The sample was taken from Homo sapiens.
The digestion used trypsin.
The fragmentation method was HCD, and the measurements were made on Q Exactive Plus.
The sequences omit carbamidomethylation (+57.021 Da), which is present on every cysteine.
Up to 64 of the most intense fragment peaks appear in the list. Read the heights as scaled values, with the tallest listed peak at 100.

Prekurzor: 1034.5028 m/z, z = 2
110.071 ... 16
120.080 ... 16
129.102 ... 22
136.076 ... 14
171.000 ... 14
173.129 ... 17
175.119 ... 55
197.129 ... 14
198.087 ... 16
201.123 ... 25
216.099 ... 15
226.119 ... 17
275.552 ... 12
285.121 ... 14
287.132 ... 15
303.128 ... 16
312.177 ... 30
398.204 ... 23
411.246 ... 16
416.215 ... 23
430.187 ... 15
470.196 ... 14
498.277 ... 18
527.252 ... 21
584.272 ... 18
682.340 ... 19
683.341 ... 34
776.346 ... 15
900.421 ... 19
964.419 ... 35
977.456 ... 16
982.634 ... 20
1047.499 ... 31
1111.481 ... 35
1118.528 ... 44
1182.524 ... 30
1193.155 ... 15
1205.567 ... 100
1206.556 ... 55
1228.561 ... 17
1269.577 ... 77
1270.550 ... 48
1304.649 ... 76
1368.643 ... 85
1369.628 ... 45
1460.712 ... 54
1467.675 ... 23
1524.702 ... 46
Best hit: LSNTQGVVSAFSTM(+15.99)MSVHR - 55%; LSNTQGVVSAFSTMM(+15.99)SVHR - 45%
The peaks do not settle the modification site.
Taxon: Homo sapiens | Observed mass: 2066.991 Da
Identified fragments for the first candidate:
* 110.071 = imm. H
* 120.080 = imm. F
* 173.129 = a2
* 175.119 = y1
* 198.087 = internal-NT-H2O
* 201.123 = b2
* 216.099 = internal-NT
* 285.121 = internal-SNT-H2O
* 287.132 = internal-TQG
* 303.128 = internal-SNT
* 312.177 = y2
* 398.204 = b4-H2O
* 411.246 = y3
* 416.215 = b4
* 498.277 = y4
* 527.252 = b5-NH3
* 584.272 = b6-NH3
* 682.340 = b7-H2O
* 683.341 = b7-NH3
* 776.346 = y6
* 964.419 = y8
* 1047.499 = y9-CH4SO
* 1111.481 = y9
* 1182.524 = y10
* 1205.567 = y11-CH4SO
* 1269.577 = y11
* 1368.643 = y12
* 1524.702 = y14